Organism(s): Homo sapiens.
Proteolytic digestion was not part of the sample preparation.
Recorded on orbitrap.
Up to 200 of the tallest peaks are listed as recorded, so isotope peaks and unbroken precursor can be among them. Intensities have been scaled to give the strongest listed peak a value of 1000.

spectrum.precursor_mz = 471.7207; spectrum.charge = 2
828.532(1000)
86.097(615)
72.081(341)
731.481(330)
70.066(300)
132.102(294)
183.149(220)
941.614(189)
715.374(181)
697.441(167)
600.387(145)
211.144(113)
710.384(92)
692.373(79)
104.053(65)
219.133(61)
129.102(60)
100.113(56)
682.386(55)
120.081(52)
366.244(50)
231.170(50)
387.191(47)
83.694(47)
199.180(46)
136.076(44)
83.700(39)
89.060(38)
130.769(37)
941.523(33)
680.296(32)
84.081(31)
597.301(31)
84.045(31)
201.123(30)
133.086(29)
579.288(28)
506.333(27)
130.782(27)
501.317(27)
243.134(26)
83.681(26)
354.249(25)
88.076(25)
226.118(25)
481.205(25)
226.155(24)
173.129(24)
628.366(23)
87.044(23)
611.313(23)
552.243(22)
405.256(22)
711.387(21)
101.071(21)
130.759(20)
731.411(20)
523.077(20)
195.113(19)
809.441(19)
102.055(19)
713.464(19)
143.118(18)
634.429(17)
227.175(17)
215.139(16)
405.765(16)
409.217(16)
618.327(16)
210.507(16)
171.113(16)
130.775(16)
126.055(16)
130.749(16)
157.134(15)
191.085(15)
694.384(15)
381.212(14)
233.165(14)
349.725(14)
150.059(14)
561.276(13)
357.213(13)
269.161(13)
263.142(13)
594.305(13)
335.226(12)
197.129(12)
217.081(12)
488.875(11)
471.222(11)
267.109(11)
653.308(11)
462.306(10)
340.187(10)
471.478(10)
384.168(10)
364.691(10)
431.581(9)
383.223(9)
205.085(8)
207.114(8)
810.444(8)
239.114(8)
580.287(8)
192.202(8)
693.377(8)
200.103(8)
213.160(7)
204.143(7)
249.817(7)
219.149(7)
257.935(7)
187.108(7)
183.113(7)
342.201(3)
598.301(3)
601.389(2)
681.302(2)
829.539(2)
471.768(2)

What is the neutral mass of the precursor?
Evaluating 2 × (m/z − 1.00728) gives 941.427 Da.

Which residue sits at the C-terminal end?
L/I = leucine or isoleucine.

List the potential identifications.
HEDVAQML (90%)

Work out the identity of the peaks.
y1 +L	132.102
y2 +M	263.142
b2 +HE	267.109
b4 +DV	481.205
b5 +A	552.243
b6 +Q	680.296
a2	239.114
imm(V)	72.081
imm(E-H2O)	84.045
imm(L/I)	86.097
imm(Q)	101.071
imm(E)	102.055
imm(M)	104.053
b6 isotope	681.302
Looks chimeric with: LPPKKFVL (2+, m/z 471.31): b2 211.144, y2 231.170, y4 506.333, y5 634.429, y6 731.481, y7 828.532